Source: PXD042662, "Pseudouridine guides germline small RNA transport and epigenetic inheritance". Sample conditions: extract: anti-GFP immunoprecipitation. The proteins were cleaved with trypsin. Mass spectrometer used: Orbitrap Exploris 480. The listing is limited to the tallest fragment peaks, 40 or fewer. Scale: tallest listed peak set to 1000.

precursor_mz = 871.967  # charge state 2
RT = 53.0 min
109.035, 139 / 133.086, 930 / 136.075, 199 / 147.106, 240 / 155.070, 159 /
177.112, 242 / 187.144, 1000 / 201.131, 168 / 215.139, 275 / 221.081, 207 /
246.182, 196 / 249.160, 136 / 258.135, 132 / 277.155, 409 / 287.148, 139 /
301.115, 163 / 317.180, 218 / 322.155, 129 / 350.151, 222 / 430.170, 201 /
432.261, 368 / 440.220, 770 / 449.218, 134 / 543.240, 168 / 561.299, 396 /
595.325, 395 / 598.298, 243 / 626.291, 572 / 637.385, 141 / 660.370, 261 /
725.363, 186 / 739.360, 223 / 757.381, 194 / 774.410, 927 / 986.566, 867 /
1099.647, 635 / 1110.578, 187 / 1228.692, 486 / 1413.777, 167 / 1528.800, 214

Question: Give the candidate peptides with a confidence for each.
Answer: TIDGQELLVNVNQATK
Conf.: high, 99%

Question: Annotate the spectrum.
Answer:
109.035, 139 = ? / 133.086, 930 = ? / 136.075, 199 = ? / 147.106, 240 = ? / 155.070, 159 = ? /
177.112, 242 = ? / 187.144, 1000 = a2 / 201.131, 168 = ? / 215.139, 275 = b2 / 221.081, 207 = ? /
246.182, 196 = ? / 249.160, 136 = ? / 258.135, 132 = ? / 277.155, 409 = ? / 287.148, 139 = ? /
301.115, 163 = int. DGQ / 317.180, 218 = ? / 322.155, 129 = ? / 350.151, 222 = ? / 430.170, 201 = ? /
432.261, 368 = ? / 440.220, 770 = ? / 449.218, 134 = ? / 543.240, 168 = ? / 561.299, 396 = y5 /
595.325, 395 = ? / 598.298, 243 = ? / 626.291, 572 = ? / 637.385, 141 = ? / 660.370, 261 = y6 /
725.363, 186 = ? / 739.360, 223 = b7-H2O / 757.381, 194 = b7 / 774.410, 927 = y7 / 986.566, 867 = y9 /
1099.647, 635 = y10 / 1110.578, 187 = ? / 1228.692, 486 = y11 / 1413.777, 167 = y13 / 1528.800, 214 = y14

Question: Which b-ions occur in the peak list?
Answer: b2 and b7.

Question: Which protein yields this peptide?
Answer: RNA-binding motif protein 25 (RBM25, Q8VY15), residues 268 to 283 (not unique: other genes encoding it, 3).

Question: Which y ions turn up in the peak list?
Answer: y5, y6, y7, y9, y10, y11, y13 and y14.